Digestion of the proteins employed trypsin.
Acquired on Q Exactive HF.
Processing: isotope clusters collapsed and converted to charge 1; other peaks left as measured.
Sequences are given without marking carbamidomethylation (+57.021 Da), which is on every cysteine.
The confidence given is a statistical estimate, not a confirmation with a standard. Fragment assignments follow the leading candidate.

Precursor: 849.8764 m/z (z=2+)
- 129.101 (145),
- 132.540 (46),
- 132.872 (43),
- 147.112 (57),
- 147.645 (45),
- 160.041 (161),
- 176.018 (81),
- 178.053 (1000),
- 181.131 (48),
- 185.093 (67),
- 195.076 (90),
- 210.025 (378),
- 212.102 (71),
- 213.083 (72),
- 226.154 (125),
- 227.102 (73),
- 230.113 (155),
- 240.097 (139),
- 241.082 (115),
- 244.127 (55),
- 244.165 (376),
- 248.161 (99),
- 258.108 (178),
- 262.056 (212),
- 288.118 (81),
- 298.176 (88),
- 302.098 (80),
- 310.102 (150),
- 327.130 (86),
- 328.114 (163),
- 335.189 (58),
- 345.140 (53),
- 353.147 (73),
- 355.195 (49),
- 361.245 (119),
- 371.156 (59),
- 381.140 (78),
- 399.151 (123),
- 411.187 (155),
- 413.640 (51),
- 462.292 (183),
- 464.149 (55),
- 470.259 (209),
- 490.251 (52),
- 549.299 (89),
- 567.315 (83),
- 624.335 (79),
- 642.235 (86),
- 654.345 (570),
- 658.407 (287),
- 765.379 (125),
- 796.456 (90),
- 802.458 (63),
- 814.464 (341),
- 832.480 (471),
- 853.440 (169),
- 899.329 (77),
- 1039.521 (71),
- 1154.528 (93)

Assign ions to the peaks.
- 129.101: y1-H2O
- 147.112: y1
- 226.154: y2-H2O
- 230.113: a2
- 240.097: b2-H2O
- 241.082: b2-NH3
- 244.165: y2
- 258.108: b2
- 288.118: int(ESA)
- 302.098: int(EDG)
- 327.130: b3-H2O
- 328.114: b3-NH3
- 345.140: b3
- 355.195: y3-H2O
- 399.151: b4-NH3
- 411.187: int(PSPE)
- 470.259: y4
- 642.235: b6-H2O
- 654.345: y6
- 765.379: y7-NH3
- 853.440: y8
- 899.329: b9-H2O
- 1154.528: y11

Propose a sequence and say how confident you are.
1. QESAEDGEAQPSPEPK: very strong, 99%